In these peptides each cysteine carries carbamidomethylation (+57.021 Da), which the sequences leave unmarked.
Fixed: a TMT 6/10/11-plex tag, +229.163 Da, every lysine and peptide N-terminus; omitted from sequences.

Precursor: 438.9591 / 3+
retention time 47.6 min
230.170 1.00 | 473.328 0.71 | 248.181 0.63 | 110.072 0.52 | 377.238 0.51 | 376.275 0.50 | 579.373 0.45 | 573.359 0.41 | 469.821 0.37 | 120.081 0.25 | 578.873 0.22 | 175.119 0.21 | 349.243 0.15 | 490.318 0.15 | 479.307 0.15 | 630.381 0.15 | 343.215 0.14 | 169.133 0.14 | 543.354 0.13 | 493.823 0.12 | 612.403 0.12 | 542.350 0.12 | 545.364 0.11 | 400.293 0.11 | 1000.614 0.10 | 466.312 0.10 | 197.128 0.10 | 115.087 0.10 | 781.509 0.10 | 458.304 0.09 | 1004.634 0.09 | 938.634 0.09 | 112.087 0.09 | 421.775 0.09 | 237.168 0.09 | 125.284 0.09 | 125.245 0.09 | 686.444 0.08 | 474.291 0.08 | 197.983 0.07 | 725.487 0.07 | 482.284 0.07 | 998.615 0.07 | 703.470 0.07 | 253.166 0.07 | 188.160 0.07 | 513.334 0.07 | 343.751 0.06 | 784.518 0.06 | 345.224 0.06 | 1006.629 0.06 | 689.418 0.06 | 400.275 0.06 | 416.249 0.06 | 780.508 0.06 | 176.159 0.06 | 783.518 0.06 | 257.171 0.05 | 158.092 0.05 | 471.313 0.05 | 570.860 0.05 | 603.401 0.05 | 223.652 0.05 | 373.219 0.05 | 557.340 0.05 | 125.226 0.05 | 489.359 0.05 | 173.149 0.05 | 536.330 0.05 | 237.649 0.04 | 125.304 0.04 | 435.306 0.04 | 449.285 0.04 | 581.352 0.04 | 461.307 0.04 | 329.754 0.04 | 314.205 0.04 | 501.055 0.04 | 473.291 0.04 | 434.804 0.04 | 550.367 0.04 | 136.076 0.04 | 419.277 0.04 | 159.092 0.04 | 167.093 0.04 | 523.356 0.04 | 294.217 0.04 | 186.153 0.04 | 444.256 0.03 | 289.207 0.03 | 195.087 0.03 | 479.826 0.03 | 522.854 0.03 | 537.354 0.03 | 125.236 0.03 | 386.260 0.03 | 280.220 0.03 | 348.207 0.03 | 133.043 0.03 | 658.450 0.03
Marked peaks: {"112.087": "imm(R-NH3)", "120.081": "imm(F)", "230.170": "cleaved tag", "237.168": "y2^2", "349.243": "a1", "376.275": "y1", "377.238": "b1", "421.775": "b5^2", "461.307": "y6-NH3^2", "466.312": "internal PVLR", "469.821": "y6^2", "473.328": "y2", "474.291": "b2", "545.364": "a3", "573.359": "b3", "612.403": "y3-NH3", "658.450": "a4", "686.444": "b4", "725.487": "y4-NH3", "938.634": "y6"}
Interpretation: FPVLRPK (0.98)
PTMs: only the fixed ones
Formula: C58[13C]8H109N13[15N]2O12
Error: -2.6 ppm
Explained intensity: 42%
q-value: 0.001
Order not fixed by the main ion series: none

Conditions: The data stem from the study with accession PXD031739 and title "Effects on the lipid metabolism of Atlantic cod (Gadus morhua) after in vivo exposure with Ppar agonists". The sample was obtained from Gadus morhua. The enzyme used for digestion was trypsin. Fragment spectra were generated by HCD and measured on Q Exactive.